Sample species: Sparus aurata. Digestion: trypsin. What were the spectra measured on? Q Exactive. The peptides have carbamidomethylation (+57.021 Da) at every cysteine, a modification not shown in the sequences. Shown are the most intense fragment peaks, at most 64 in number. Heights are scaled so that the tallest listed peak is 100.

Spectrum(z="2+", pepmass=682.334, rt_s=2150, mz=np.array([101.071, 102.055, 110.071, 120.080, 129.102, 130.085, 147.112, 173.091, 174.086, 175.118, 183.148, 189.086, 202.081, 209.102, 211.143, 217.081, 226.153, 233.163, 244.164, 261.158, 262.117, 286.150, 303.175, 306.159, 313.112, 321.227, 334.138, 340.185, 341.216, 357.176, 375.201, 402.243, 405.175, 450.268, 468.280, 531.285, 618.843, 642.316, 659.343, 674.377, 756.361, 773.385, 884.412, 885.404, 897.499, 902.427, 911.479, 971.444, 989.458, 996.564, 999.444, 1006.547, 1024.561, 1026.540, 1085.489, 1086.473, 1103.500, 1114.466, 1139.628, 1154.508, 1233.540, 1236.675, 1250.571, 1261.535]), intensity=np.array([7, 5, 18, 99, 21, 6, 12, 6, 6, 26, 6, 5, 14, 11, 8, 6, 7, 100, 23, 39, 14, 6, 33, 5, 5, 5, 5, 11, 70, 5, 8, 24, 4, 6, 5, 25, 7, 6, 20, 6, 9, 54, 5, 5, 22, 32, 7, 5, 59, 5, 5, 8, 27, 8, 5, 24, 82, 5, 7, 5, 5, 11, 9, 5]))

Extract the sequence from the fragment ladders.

The 2+ precursor ion, m/z 682.334, has neutral mass 1362.653 Da.

y-ion series, C-terminus onward, starting at 19.018 (water plus a proton):
y1 175.118: +156.100 = R
y2 303.175: +128.057 = Q
y3 402.243: +99.068 = V
y4 531.285: +129.042 = E
y5 659.343: +128.058 = Q
y6 773.385: +114.042 = N
y7 902.427: +129.042 = E
y8 989.458: +87.031 = S
y9 1103.500: +114.042 = N
y10 1250.571: +147.071 = F
Remainder from the last y ion to MH+: 113.09 = L/I

b series from the N-terminal end, starting value H+ (1.007):
b2 261.158: +260.151 = a mass that would fit F + L/I
b3 375.201: +114.043 = N

Result: LFNSENQEVQR, 1362.653 Da (calculated). The masses do not tell L from I, so that choice is not read from the ladders.

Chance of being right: 0.99
Peak annotations: 233.163 = a2; 120.080 = immonium F; 1103.500 = y9; 989.458 = y8; 773.385 = y6; 261.158 = b2; 303.175 = y2; 902.427 = y7; 175.118 = y1; 531.285 = y4; 1086.473 = y9-NH3; 402.243 = y3; 659.343 = y5; 202.081 = int. NS; 262.117 = int. FN; 756.361 = y6-NH3; 1250.571 = y10; 375.201 = b3; 101.071 = immonium Q; 642.316 = y5-NH3; 217.081 = int. SE; 174.086 = int. NS-CO; 286.150 = y2-NH3; 1233.540 = y10-NH3; 102.055 = immonium E; 971.444 = y8-H2O; 189.086 = int. SE-CO; 884.412 = y7-H2O; 1085.489 = y9-H2O; 885.404 = y7-NH3; 357.176 = int. QEV
Probably mixed in: KPLEPTASSLPPK [z=2] - 147.112 = y1; 226.153 = b2; 244.164 = y2; 341.216 = y3; 468.280 = b4; 897.499 = y9; 911.479 = b9; 1024.561 = b10; 1026.540 = y10; 1139.628 = y11; 1236.675 = y12